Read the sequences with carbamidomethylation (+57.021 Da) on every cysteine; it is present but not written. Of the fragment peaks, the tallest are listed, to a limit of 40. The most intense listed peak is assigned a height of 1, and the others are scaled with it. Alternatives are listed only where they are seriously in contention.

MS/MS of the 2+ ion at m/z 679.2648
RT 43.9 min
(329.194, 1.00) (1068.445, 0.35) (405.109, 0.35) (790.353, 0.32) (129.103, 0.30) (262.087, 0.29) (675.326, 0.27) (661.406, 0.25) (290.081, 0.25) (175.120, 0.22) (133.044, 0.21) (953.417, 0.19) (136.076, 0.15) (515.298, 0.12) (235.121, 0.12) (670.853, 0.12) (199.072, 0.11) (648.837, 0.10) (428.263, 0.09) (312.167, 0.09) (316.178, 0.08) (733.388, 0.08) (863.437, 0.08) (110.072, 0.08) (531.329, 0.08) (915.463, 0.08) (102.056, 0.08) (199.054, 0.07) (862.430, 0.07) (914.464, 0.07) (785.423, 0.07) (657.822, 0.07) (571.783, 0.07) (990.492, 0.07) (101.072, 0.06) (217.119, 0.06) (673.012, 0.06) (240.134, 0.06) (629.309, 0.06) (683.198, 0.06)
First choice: CEDYDCSVPGR [99%]
Molecular formula: C53H80N16O22S2
Precursor mass error: +5.6 ppm
Matched intensity: 64%
Protein match: Chitin-binding type-2 domain-containing protein (NEMVEDRAFT_v1g180912, A7RQV4)
Residues: 142-152
Order not fixed by the main ion series: C1-E2, P9-G10
Peak identities:
(329.194, 1.00) [y3] (1068.445, 0.35) [y9] (405.109, 0.35) [b3] (790.353, 0.32) [y7] (129.103, 0.30) [?] (262.087, 0.29) [a2] (675.326, 0.27) [y6] (661.406, 0.25) [?] (290.081, 0.25) [b2] (175.120, 0.22) [y1] (133.044, 0.21) [a1] (953.417, 0.19) [y8] (136.076, 0.15) [immonium Y] (515.298, 0.12) [y5] (235.121, 0.12) [?] (670.853, 0.12) [?] (199.072, 0.11) [?] (648.837, 0.10) [?] (428.263, 0.09) [y4] (312.167, 0.09) [y3-17] (316.178, 0.08) [?] (733.388, 0.08) [?] (863.437, 0.08) [?] (110.072, 0.08) [?] (531.329, 0.08) [?] (915.463, 0.08) [?] (102.056, 0.08) [immonium E] (199.054, 0.07) [?] (862.430, 0.07) [?] (914.464, 0.07) [?] (785.423, 0.07) [?] (657.822, 0.07) [?] (571.783, 0.07) [?] (990.492, 0.07) [?] (101.072, 0.06) [?] (217.119, 0.06) [?] (673.012, 0.06) [?] (240.134, 0.06) [?] (629.309, 0.06) [?] (683.198, 0.06) [b5]

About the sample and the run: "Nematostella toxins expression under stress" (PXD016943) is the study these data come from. In terms of species, the sample is from Nematostella vectensis. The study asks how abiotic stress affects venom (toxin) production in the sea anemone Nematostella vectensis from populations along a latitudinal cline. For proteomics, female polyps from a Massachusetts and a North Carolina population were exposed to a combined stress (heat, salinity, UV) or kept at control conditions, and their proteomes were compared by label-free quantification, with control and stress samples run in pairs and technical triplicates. Sample details: material: whole polyps (3 females pooled); strain: North Carolina population; treatment: control (20 °C, normal conditions). Proteolytic enzyme: trypsin. Acquired on Q Exactive with HCD.